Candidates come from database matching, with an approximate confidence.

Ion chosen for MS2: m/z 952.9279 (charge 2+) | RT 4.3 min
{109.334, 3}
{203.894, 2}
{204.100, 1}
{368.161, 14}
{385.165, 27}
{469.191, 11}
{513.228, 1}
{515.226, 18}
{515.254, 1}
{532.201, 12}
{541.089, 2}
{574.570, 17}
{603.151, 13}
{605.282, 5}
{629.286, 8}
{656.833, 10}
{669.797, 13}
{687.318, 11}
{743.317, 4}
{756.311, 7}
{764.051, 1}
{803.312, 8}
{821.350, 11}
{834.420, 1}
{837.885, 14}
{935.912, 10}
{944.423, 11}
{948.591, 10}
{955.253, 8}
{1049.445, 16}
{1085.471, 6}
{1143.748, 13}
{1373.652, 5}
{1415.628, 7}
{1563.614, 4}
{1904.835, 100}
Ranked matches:
1. TEATEPNINNESNENTK 0.90
Elemental formula: C75H121N23O35
Error: +0.9 ppm
Intensity explained: 52%
Bonds covered: 7 of 16
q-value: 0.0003
Protein's organism: Plasmodium berghei
Observed mass: 1903.841 Da
Assignments: 605.282 is y5 | 821.350 is y7 | 1049.445 is y9 | 1373.652 is y12 | 687.318 is y12²⁺ | 837.885 is y15²⁺ | 629.286 is b6 | 743.317 is b7 | 385.165 is b4-H2O | 944.423 is precursor-NH3²⁺ | 1904.835 is precursor

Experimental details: Enzyme: trypsin.